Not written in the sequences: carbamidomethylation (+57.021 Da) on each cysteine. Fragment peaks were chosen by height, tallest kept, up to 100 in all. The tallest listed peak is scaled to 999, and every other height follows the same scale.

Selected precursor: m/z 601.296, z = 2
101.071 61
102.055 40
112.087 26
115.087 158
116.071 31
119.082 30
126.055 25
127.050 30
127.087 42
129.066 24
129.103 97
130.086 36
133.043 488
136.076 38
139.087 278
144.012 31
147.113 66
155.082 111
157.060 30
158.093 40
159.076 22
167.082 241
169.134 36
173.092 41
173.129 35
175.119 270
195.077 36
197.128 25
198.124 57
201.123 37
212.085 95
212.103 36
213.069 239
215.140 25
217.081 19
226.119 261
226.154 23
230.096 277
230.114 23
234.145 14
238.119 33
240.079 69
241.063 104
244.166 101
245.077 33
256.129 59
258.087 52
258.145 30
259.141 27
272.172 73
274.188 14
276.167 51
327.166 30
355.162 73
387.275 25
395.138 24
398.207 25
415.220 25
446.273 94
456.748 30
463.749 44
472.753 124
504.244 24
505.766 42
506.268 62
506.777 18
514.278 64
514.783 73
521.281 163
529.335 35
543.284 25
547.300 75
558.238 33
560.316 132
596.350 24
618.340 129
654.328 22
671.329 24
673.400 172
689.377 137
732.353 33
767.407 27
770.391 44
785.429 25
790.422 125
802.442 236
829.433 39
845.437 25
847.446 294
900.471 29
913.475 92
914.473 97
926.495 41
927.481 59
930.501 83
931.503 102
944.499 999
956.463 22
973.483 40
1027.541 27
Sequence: CPPGTAACLVR
Probability: 0.99
Not ruled out: none in contention
Formula: C49H84N16O15S2
Theoretical neutral mass: 1200.5743 Da
Intensity explained: 47%
Bond coverage: 10 of 10
Protein: Cation-independent mannose-6-phosphate receptor (IGF2R, P11717)
Species: Homo sapiens
Measured neutral mass: 1200.577 Da
What each peak is:
y9 944.499
a1 133.043
y8 847.446
a2 230.096
y1 175.119
y10^2 521.281
y6 689.377
y5 618.340
y7 790.422
y9^2 472.753
internal-PG 155.082
y4 547.300
b2-H2O 240.079
internal-PGT 256.129
b2 258.087
y9-H2O^2 463.749
internal-PG-CO 127.087
internal-TA 173.092
y9-H2O 926.495
y1-NH3 158.093
y8-H2O 829.433
internal-GTA-H2O 212.103
internal-PGTAAC 558.238
internal-PGT-H2O 238.119
internal-PGTA 327.166
immonium R-NH3 112.087
y3 387.275
internal-PGTAA 398.207
y8-H2O^2 415.220
internal-GTA 230.114
internal-GT 159.076
y2 274.188

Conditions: Organism(s): Homo sapiens. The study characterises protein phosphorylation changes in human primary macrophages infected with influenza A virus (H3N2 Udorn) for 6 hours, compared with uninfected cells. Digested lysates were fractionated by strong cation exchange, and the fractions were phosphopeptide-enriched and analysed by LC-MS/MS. Conditions of this sample: material: primary macrophages; treatment: influenza A virus infection (H3N2 Udorn); time: 6 h; extract: phosphopeptide enrichment (iron affinity); method: Q Exactive positive DDA top10 HCD, 110 min gradient. The experiment used HCD for fragmentation.